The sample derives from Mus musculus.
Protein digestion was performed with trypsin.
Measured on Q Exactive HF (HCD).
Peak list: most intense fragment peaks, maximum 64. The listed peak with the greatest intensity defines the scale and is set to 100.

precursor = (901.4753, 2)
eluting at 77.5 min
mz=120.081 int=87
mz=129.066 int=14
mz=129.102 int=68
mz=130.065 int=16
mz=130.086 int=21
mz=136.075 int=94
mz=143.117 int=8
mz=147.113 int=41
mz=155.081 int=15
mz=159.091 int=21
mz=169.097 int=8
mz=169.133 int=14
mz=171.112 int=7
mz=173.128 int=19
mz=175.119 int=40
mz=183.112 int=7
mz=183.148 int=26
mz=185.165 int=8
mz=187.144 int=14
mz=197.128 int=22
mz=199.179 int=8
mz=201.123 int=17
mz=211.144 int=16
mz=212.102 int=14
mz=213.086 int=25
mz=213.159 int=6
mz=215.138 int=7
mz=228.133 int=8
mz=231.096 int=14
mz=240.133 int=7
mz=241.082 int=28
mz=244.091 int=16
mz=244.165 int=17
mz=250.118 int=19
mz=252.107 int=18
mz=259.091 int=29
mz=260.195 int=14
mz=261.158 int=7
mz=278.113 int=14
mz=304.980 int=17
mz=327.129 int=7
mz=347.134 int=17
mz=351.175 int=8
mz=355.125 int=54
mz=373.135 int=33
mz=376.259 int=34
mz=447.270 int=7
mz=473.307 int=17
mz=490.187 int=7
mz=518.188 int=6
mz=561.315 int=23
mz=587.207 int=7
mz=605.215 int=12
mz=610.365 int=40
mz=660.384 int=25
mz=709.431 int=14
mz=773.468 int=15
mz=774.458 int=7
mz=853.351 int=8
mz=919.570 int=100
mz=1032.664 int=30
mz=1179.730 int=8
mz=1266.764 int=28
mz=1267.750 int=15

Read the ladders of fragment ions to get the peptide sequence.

Converting the precursor at m/z 901.4753 (2+) to neutral mass gives 1800.936 Da.

The y ladder begins at 19.018 (water plus a proton) and is read from the C-terminus:
y1 147.113: +128.095 = K
y2 260.195: +113.082 = L/I
y4 473.307: +213.112 = a gap (could be G + R, or N + V, in either order)
y5 610.365: +137.058 = H
y6 709.431: +99.066 = V
y8 919.570: +210.139 = a gap (could be L/I + P, in either order)
y9 1032.664: +113.094 = L/I
y10 1179.730: +147.066 = F
y11 1266.764: +87.034 = S
From the last y ion to the intact peptide (MH+): 535.18 = a gap that this step does not resolve

b ions in order from the N-terminus, measured from a proton (1.007):
b2 259.091: +258.084 = maybe E + E
b3 373.135: +114.044 = N

From b 373.135, y 1266.764 and the neutral mass: 163.05 = Y

What the steps support is {258.084}NYSFL{210.139}VH{213.112}LK; they leave the rest open. Mass does not tell L from I, so L stands for either.

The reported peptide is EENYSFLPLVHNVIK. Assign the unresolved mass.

258.084 Da is EE, whose residues add up to 258.085.
210.139 Da is PL, whose residues add up to 210.137.
213.112 Da is NV, whose residues add up to 213.111.
Its calculated mass is 1800.941 Da, and the precursor gives 1800.936.

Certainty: 0.99
Explained peaks: 147.113 (y1), 260.195 (y2), 473.307 (y4), 610.365 (y5), 709.431 (y6), 919.570 (y8), 1032.664 (y9), 1179.730 (y10), 1266.764 (y11), 259.091 (b2), 373.135 (b3), 129.102 (y1-H2O), 130.086 (y1-NH3), 241.082 (b2-H2O), 355.125 (b3-H2O), 518.188 (b4-H2O), 605.215 (b5-H2O), 231.096 (a2), 183.148 (int(LP-CO)), 185.165 (int(LV-CO)), 211.144 (int(LP)), 213.159 (int(LV)), 244.091 (int(EN)), 250.118 (int(NY-CO)), 252.107 (int(HN)), 261.158 (int(FL)), 278.113 (int(NY)), 351.175 (int(VHN)), 447.270 (int(PLVH)), 561.315 (int(PLVHN)), 660.384 (int(PLVHNV)), 120.081 (immonium F), 136.075 (immonium Y)